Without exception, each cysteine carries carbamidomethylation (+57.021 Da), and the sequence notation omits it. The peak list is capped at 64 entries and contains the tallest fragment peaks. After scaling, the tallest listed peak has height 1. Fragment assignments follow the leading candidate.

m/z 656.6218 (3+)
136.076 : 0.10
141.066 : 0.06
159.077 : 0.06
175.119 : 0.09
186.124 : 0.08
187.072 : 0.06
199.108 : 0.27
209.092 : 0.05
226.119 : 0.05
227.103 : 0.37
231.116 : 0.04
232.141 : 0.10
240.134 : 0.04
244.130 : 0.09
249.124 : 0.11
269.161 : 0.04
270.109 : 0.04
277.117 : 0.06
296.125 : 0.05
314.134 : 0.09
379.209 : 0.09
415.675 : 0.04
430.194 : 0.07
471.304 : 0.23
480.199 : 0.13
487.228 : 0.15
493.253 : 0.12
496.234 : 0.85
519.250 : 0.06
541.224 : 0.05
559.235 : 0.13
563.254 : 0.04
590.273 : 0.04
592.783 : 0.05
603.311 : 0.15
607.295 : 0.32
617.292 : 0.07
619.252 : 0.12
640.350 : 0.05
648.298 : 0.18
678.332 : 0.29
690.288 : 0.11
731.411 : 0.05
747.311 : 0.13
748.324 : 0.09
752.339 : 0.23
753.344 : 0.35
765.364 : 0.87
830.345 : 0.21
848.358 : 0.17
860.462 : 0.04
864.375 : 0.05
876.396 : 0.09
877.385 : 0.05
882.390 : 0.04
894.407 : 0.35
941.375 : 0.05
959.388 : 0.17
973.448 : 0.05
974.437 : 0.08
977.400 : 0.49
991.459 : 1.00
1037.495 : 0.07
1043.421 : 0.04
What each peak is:
175.12	y1
232.14	y2
379.21	y3
493.25	y4
607.30	y5
678.33	y6
765.36	y7
894.41	y8
991.46	y9
496.23	y9(2+)
186.12	b2
619.25	b6
690.29	b7
747.31	b8
848.36	b9
977.40	b10
590.27	y5-NH3
876.40	y8-H2O
877.39	y8-NH3
973.45	y9-H2O
974.44	y9-NH3
487.23	y9-H2O(2+)
226.12	b3-NH3
830.35	b9-H2O
415.68	b9-H2O(2+)
959.39	b10-H2O
480.20	b10-H2O(2+)
141.07	int. GT-H2O
159.08	int. GT
187.07	int. DA
199.11	int. EP-CO
209.09	int. EP-H2O
227.10	int. EP
296.13	int. PES-H2O
314.13	int. PES
748.32	b8+i
Likeliest peptide: GKGCTDAGTEPESANNFGR
Confidence: 0.99
Modified residues: only the fixed ones
Monoisotopic mass: 1966.8439 Da
Share of listed intensity explained: 75%
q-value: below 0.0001
Source protein: Killer protein of pyocin s3 (GPY51_13220, A0A6L9JLV3)
Location: 140-158
Species: Photorhabdus laumondii
Neutral mass: 1966.844 Da
Order not fixed by the main ion series: G1-K2, G3-D6

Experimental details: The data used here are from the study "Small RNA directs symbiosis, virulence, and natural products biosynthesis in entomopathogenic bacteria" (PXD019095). Sample species: Photorhabdus laumondii. For digestion, trypsin was used. These spectra were measured on Q Exactive.